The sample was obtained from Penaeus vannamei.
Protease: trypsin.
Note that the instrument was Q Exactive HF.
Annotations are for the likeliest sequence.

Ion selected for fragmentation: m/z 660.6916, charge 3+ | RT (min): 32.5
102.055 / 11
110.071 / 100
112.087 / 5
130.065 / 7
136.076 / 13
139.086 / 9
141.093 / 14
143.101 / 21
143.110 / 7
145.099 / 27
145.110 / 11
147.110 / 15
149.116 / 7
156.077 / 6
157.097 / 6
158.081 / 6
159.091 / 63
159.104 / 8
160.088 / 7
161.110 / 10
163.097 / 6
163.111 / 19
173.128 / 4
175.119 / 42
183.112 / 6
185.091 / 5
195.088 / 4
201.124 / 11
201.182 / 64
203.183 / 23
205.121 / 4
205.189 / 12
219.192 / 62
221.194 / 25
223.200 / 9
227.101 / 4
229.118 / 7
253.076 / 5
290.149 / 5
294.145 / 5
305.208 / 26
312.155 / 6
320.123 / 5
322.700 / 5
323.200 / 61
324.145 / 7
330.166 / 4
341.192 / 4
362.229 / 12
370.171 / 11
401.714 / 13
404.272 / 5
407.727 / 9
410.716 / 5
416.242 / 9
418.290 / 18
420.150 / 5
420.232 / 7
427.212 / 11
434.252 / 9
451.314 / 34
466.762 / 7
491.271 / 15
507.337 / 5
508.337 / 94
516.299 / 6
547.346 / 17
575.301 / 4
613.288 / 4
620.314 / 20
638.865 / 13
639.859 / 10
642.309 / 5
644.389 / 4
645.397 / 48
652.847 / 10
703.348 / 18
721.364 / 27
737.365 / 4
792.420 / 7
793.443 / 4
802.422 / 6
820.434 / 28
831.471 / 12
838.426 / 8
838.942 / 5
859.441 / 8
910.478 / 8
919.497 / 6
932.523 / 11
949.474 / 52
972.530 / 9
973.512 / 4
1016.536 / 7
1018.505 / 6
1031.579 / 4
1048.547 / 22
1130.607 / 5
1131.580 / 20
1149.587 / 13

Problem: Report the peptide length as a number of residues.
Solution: It has 12 residues.

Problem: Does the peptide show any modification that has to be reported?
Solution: Yes, report an iTRAQ 8-plex tag on the N-terminus and an iTRAQ 8-plex tag on K12.

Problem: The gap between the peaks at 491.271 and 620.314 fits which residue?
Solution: With a residue mass of 129.043, glutamate (E) matches the gap of 129.043.

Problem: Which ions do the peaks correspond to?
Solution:
102.055 → Imm-E
110.071 → Imm-H
159.091 → Imm-W
173.128 → internal TV-CO
183.112 → internal TV-H2O
195.088 → internal HG
201.124 → internal TV
229.118 → internal VE
305.208 → tag ion
312.155 → internal ETV-H2O
323.200 → y3²⁺
324.145 → internal WH
330.166 → internal ETV
362.229 → b1
407.727 → y4-NH3²⁺
416.242 → y4²⁺
451.314 → y1
466.762 → y5²⁺
491.271 → b2
508.337 → y2
516.299 → y6²⁺
620.314 → b3
645.397 → y3
703.348 → b4-H2O
721.364 → b4
802.422 → b5-H2O
820.434 → b5
831.471 → y4
932.523 → y5
949.474 → b6
1031.579 → y6
1048.547 → b7
1131.580 → b8-H2O
1149.587 → b8

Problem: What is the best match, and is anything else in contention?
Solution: (+304.21)-GEETVEVTWHGK(+304.21), near certain

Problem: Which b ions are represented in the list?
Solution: b1, b2, b3, b4, b5, b6, b7 and b8.

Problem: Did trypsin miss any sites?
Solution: None were missed.

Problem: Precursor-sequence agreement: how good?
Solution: The calculated value is m/z 660.6931, and the resulting error is -2.2 ppm.